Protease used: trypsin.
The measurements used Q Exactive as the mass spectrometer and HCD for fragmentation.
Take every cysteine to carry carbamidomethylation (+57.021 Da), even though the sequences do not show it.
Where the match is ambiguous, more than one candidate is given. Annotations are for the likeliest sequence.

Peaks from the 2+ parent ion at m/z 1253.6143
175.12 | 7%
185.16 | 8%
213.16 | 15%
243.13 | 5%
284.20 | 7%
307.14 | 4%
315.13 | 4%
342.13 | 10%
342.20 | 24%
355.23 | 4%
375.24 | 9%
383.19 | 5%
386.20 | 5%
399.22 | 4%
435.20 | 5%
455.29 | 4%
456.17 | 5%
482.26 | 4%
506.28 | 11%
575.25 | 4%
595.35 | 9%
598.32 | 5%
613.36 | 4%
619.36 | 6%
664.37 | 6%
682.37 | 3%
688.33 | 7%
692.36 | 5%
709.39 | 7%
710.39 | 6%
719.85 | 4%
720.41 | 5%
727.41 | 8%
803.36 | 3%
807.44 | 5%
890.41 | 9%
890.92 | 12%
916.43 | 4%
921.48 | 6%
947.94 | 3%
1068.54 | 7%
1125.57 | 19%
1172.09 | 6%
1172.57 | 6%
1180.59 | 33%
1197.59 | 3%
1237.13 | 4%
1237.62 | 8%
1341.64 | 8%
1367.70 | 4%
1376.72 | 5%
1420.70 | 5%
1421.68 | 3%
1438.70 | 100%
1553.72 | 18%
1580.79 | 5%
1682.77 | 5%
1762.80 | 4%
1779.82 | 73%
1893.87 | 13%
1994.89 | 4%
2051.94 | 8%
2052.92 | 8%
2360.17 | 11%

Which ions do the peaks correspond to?
y1 +R at 175.12 | y3 +SL at 375.24 | y4 +M at 506.28 | y5 +I at 619.36 | y6 +T at 720.41 | y7 +S at 807.44 | y8 +N at 921.48 | y10 +GF at 1125.57 | y12 +SE at 1341.64 | y13 +P at 1438.70 | y13²⁺ at 719.85 | y14 +D at 1553.72 | y15 +E at 1682.77 | y16 +P at 1779.82 | y16²⁺ at 890.41 | y17 +N at 1893.87 | y18 +T at 1994.89 | y19 +G at 2051.94 | b2 +VL at 213.16 | b3 +E at 342.20 | b4 +L at 455.29 | b6 +GT at 613.36 | b10 at 1068.54 | y13-H2O at 1420.70 | y13-NH3 at 1421.68 | y16-NH3 at 1762.80 | b6-H2O at 595.35 | b7-H2O at 709.39 | a2 at 185.16 | internal LE at 243.13 | internal PED at 342.13 | internal LGTN at 386.20 | internal NPED at 456.17 | y16²⁺+i at 890.92

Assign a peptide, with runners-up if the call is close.
VLELGTNPEDPSEGFNSTIMSLR
Confidence: almost certain

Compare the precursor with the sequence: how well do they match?
The deviation from the calculated m/z of 1253.6101 is +3.3 ppm.

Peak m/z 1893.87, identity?
You are looking at y17 at m/z 1893.87, which corresponds to the last 17 residues (NPEDPSEGFNSTIMSLR), charge 1+.

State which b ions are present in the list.
b2, b3, b4, b6 and b10.

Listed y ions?
y1, y3, y4, y5, y6, y7, y8, y10, y12, y13, y14, y15, y16, y17, y18 and y19.